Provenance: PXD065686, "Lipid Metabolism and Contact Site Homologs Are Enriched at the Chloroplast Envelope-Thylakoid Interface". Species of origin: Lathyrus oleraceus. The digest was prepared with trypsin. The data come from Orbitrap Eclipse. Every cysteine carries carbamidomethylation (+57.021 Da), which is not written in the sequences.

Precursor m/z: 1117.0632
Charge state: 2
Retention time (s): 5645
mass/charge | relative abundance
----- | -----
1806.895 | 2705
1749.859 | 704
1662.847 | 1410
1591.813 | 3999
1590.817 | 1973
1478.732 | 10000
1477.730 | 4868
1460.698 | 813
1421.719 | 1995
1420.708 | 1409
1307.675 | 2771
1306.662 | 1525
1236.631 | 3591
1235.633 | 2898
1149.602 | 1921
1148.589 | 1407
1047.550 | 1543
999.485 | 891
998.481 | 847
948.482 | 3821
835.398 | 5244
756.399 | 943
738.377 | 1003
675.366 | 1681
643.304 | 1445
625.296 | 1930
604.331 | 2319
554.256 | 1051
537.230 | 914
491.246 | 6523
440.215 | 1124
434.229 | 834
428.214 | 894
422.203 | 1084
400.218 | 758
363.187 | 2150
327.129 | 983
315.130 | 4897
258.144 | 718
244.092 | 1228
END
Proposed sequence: ADQIGSALGNASTVICAIGASEK - 99%
Formula: C92H157N27O35S | Calculated monoisotopic mass: 2232.1056 Da | Precursor mass error: +2.8 ppm | Matched intensity: 68% | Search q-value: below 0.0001 | Stretches of unproven order: A1-Q3, G5-A7, S21-K23
Assigned peaks:
- 363.187: y3
- 434.229: y4
- 491.246: y5
- 604.331: y6
- 675.366: y7
- 835.398: y8
- 948.482: y9
- 1047.550: y10
- 1148.589: y11
- 1235.633: y12
- 1306.662: y13
- 1420.708: y14
- 1477.730: y15
- 1590.817: y16
- 315.130: b3
- 428.214: b4
- 643.304: b7
- 998.481: b11
- 258.144: y2-H2O
- 1460.698: y15-NH3
- 554.256: b6-H2O
- 625.296: b7-H2O
- 738.377: b8-H2O
- 400.218: a4
- 244.092: internal DQ
- 999.485: b11 iso1
- 1236.631: y12 iso1
- 1421.719: y14 iso1